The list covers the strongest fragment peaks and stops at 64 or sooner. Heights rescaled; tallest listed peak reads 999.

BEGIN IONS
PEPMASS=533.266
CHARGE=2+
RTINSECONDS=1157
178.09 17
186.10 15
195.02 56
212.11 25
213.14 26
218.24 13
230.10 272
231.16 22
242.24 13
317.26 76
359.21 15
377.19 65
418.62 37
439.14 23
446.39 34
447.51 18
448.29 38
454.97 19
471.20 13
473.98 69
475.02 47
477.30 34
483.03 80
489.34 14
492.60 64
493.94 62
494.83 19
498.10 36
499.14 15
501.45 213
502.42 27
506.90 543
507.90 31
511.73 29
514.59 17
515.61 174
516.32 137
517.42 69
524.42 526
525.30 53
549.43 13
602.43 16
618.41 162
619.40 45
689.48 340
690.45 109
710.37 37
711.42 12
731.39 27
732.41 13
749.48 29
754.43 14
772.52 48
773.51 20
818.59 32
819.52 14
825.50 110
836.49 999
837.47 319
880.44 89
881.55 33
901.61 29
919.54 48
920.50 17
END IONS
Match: TQM[Oxidation]ATAEGLK
Confidence: very high
Other candidates: none close
Modified residues: oxidation on M3 | Calculated monoisotopic mass: 1064.5172 Da | Cleavages seen: 7 of 9 | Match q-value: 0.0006
Ions assigned: [(212.11, "b2-H2O"), (213.14, "b2-NH3"), (230.10, "b2"), (317.26, "y3"), (377.19, "b3"), (446.39, "y4"), (448.29, "b4"), (483.03, "y9²⁺"), (524.42, "p-H2O²⁺"), (618.41, "y6"), (619.40, "y6+i"), (689.48, "y7"), (690.45, "y7+i"), (731.39, "b7-H2O"), (749.48, "b7"), (836.49, "y8"), (837.47, "y8+i"), (901.61, "b9-H2O"), (919.54, "b9"), (920.50, "b9+i")]

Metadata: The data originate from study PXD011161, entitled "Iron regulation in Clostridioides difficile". Origin (species): Clostridioides difficile 050-P50-2011. Cells lysed by sonication in urea/thiourea/CHAPS buffer, acetone precipitation, SDS-PAGE with lanes cut into 10 slices, in-gel trypsin digestion; nanoLC (self-packed C18, 80 min acetic acid/acetonitrile gradient) on an Orbitrap Elite. Experimental condition: material: cells (cytoplasmic proteome); genotype: wild type; treatment: low iron; dose: 0.2 µM iron; time: exponential growth phase; medium: Clostridium difficile minimal medium (CDMM). Enzymatic digestion was performed using trypsin. The spectra come from LTQ Orbitrap Elite, and fragmentation was by CID. MS2 resolution: low (0.5 m/z tolerance).